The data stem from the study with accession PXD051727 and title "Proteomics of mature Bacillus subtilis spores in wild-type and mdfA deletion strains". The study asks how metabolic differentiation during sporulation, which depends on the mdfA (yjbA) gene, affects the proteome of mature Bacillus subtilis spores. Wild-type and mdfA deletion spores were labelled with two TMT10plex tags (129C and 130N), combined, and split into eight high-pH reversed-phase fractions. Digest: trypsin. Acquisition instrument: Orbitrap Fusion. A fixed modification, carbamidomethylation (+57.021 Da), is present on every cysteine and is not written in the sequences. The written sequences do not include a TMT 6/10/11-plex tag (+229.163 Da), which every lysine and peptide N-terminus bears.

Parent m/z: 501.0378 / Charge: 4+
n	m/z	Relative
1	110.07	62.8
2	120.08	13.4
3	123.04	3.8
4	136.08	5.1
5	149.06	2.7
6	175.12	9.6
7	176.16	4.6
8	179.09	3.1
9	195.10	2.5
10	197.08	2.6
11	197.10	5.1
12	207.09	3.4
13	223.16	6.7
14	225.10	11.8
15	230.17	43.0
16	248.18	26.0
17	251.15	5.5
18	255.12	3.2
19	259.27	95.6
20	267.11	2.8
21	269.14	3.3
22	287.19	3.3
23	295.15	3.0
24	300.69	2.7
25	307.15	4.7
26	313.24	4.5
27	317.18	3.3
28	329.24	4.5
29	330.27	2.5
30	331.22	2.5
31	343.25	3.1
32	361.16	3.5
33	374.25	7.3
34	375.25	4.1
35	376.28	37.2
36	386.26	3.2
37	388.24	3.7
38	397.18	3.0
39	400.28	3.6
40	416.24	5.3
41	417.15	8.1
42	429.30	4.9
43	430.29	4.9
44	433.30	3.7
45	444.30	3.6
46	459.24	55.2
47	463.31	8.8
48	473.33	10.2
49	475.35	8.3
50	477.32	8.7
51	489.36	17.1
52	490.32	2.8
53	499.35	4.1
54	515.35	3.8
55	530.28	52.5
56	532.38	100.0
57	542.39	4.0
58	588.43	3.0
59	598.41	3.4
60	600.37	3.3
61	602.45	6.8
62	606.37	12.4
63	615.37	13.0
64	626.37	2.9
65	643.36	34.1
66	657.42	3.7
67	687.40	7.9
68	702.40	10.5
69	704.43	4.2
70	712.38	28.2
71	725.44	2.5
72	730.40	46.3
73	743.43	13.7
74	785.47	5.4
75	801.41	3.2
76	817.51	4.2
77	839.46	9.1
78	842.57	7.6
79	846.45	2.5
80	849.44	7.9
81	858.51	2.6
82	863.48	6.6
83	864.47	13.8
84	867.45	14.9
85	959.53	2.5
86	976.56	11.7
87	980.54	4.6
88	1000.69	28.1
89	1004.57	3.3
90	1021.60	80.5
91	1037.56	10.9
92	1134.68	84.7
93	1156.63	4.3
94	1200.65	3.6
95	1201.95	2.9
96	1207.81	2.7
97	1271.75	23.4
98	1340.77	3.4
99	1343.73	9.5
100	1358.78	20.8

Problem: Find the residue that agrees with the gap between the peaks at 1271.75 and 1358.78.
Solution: Delta = 87.03; match: serine (S) (residue mass 87.03).

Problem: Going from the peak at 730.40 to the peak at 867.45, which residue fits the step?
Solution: For a gap of 137.05, the match is histidine (H), with residue mass 137.06.

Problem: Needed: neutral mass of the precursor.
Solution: Result 2000.122 Da; calc: (m/z − 1.00728) × 4.

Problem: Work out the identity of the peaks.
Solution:
175.12: y1
532.38: y2
704.43: y4
817.51: y5
1021.60: y7
1134.68: y8
1271.75: y9
1358.78: y10
287.19: b1
459.24: b3
530.28: b4
643.36: b5
730.40: b6
867.45: b7
980.54: b8
1037.56: b9
515.35: y2-NH3
687.40: y4-NH3
1004.57: y7-NH3
1340.77: y10-H2O
712.38: b6-H2O
849.44: b7-H2O
615.37: a5
702.40: a6
839.46: a7
197.10: int SH-CO
207.09: int SH-H2O
223.16: int HL-CO
225.10: int SH
251.15: int HL
110.07: imm H
120.08: imm F
230.17: whole tag

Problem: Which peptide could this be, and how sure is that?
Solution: GGN[+0.9840]ALSHLGFLGDKR
P(correct): 0.98

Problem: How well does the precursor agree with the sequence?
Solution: That is an error of +0.6 ppm, since the calculated m/z is 501.0375.

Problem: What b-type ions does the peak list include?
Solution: b1, b3, b4, b5, b6, b7, b8 and b9.